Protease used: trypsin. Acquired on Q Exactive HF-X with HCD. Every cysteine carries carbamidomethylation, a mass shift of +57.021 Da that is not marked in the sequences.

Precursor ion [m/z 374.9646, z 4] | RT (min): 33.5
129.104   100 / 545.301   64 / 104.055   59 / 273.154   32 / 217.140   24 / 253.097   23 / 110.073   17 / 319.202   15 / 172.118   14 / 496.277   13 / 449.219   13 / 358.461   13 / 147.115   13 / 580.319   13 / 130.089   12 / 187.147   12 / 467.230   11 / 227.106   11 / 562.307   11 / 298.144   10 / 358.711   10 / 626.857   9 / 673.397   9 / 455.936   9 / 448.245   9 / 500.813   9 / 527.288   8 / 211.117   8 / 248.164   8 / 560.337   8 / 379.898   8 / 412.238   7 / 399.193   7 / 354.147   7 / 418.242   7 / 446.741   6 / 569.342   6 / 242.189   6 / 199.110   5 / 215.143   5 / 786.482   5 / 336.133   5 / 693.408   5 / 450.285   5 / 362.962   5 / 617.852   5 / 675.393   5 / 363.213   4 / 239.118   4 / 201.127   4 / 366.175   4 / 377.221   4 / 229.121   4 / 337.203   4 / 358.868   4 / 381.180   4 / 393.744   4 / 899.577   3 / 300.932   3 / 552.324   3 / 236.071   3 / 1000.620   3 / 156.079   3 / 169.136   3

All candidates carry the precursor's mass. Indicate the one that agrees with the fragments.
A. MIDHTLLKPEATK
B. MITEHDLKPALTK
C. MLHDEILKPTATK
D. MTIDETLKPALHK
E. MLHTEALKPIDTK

A = MIDHTLLKPEATK. b and y ions with a match: 18 for A, 5 for B, 8 for C, 2 for D and 5 for E.

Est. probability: 99%
Interpreted peaks: 104.06 immonium M, 110.07 immonium H, 129.10 y1-H2O, 130.09 y1-NH3, 147.12 y1, 187.15 internal-TL-CO, 199.11 internal-PE-CO, 201.13 internal-ID-CO, 215.14 internal-TL, 217.14 a2, 227.11 internal-PE, 229.12 internal-ID, 239.12 internal-HT, 242.19 internal-LK, 248.16 y2, 253.10 internal-DH, 273.15 y5(2+), 298.14 internal-PEA, 319.20 y3, 336.13 internal-DHT-H2O, 337.20 y6(2+), 354.15 internal-DHT, 379.90 y10(3+), 393.74 y7(2+), 399.19 internal-PEAT, 418.24 y11(3+), 448.25 y4, 450.29 y8(2+), 455.94 y12(3+), 467.23 internal-IDHT, 500.81 y9(2+), 527.29 y5-H2O, 545.30 y5, 560.34 y10-H2O(2+), 569.34 y10(2+), 617.85 y11-H2O(2+), 626.86 y11(2+), 673.40 y6, 786.48 y7, 899.58 y8, 1000.62 y9